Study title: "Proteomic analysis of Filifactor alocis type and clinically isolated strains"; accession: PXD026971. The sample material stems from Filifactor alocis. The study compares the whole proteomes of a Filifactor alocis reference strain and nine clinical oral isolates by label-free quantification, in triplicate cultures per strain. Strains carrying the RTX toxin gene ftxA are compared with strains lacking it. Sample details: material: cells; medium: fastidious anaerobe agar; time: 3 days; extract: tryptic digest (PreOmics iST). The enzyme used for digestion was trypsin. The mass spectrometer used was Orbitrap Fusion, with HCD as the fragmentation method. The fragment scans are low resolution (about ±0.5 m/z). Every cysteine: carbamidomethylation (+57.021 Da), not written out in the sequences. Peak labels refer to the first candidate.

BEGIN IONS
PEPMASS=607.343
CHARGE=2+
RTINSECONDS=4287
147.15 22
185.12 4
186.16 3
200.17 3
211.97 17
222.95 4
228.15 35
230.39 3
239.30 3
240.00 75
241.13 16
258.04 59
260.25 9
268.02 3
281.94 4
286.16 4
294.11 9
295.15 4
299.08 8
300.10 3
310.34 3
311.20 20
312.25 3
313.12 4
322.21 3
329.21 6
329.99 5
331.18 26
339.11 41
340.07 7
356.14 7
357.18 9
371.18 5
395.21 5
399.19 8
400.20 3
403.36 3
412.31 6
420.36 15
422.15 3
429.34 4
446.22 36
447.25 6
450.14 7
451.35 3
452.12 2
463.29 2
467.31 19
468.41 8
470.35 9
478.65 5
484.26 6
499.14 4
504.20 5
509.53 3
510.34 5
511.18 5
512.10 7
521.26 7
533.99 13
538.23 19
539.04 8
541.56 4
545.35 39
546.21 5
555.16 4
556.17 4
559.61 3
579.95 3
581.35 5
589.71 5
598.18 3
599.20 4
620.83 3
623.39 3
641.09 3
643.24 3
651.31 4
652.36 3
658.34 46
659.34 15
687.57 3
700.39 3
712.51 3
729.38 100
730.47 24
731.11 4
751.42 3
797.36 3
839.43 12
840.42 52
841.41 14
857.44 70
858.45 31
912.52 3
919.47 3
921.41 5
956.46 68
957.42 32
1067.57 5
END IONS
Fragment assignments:
y1: 147.15
b2-H2O: 240.00
b2: 258.04
y2: 260.25
y3-H2O: 313.12
a3: 329.21
y3: 331.18
b3-H2O: 339.11
b3: 357.18
y8-H2O++: 420.36
y4: 446.22
y4 isotope: 447.25
b4-H2O: 467.31
b4-H2O isotope: 468.41
y10-H2O++: 533.99
b5-H2O: 538.23
b5-H2O isotope: 539.04
y5: 545.35
y5 isotope: 546.21
b5: 556.17
b6-H2O: 651.31
y6: 658.34
y6 isotope: 659.34
y7: 729.38
y7 isotope: 730.47
b7-NH3: 751.42
y8-H2O: 839.43
y8-NH3: 840.42
y8-NH3 isotope: 841.41
y8: 857.44
y8 isotope: 858.45
y9: 956.46
y9 isotope: 957.42
Assignment: EQVQALVDALK, very high
PTMs: none; Elemental formula: C53H92N14O18; Monoisotopic mass: 1212.6714 Da; Bonds covered: 9 of 10; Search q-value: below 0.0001; Species: Filifactor alocis; Neutral mass: 1212.671 Da; Residues whose order the peaks leave open: E1-Q2